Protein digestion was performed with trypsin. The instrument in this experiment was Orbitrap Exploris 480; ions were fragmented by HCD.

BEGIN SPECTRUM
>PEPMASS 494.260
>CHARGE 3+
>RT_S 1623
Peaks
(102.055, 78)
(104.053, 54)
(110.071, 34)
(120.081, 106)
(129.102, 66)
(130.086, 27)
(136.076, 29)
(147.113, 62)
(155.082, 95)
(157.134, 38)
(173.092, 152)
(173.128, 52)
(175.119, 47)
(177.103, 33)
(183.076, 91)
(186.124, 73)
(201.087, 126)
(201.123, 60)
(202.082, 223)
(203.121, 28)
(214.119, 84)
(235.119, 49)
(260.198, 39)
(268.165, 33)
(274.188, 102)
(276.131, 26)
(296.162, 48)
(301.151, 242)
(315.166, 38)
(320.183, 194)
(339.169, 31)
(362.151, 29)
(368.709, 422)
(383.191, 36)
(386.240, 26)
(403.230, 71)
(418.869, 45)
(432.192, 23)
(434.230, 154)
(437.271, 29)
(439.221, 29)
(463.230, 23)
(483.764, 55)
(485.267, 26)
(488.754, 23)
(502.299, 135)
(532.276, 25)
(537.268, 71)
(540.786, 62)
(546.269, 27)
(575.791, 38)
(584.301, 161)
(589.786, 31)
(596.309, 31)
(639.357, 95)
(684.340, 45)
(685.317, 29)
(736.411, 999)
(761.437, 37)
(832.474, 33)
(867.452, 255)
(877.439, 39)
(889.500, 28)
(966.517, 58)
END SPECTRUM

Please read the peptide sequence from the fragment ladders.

At charge 3+, a precursor m/z of 494.260 gives a neutral mass of 1479.758 Da.

y-ion series, C-terminus onward, starting at 19.018 (water plus a proton):
y1 175.119: +156.101 = R
y2 274.188: +99.069 = V
y3 403.230: +129.042 = E
y4 502.299: +99.069 = V
y5 639.357: +137.058 = H
y6 736.411: +97.054 = P
y7 867.452: +131.041 = M
y8 966.517: +99.065 = V
Intact peptide (MH+) less the final y ion: 514.25 = an unresolved gap

Reading, N- to C-terminus: [gap 514.25]VMPHVEVR (unresolved stretches are given as masses).

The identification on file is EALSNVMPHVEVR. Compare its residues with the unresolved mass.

The gap of 514.25 is EALSN, calculated 514.239.
Calculated mass 1479.750 Da; observed 1479.758 Da.

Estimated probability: 99%
Explained peaks: a1 102.055, M immonium 104.053, H immonium 110.071, a2 173.092, int LS-CO 173.128, y1 175.119, b2-H2O 183.076, int NV-CO 186.124, b2 201.087, int LS 201.123, int SN 202.082, int NV 214.119, int PH 235.119, y2 274.188, b3-H2O 296.162, int SNV 301.151, int LSN 315.166, y5++ 320.183, y6++ 368.709, b4-H2O 383.191, y3 403.230, int SNVM 432.192, y7++ 434.230, int PHVE 463.230, y8++ 483.764, y4-NH3 485.267, y4 502.299, y9-NH3++ 532.276, y9++ 540.786, y10-NH3++ 575.791, y10++ 584.301, b6-H2O 596.309, y5 639.357, y6 736.411, y7 867.452, y8 966.517